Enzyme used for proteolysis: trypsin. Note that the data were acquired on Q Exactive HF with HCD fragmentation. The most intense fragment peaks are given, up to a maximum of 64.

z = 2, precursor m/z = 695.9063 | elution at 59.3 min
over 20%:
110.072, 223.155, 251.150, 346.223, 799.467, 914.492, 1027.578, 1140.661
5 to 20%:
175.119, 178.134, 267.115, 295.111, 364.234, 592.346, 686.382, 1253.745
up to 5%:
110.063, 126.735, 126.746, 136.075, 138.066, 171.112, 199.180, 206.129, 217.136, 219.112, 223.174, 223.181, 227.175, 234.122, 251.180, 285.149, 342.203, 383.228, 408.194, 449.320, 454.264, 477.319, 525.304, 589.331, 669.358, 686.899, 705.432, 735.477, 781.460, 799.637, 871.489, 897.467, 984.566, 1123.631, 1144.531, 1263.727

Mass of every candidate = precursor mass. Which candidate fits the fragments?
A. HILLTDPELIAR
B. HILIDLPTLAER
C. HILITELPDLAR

HILIDLPTLAER, choice B. The counts of b and y ions that match are 8 for A, 13 for B and 8 for C.

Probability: 0.99
Fragment ions:
110.07,imm. H
175.12,y1
199.18,internal IL-CO
223.16,a2
227.18,internal IL
251.15,b2
342.20,internal LID
346.22,b3-H2O
364.23,b3
383.23,internal PTLA
449.32,a4
477.32,b4
589.33,y5
592.35,b5
669.36,y6-NH3
686.38,y6
686.90,precursor-H2O++
705.43,b6
781.46,y7-H2O
799.47,y7
897.47,y8-NH3
914.49,y8
1027.58,y9
1123.63,y10-NH3
1140.66,y10
1253.75,y11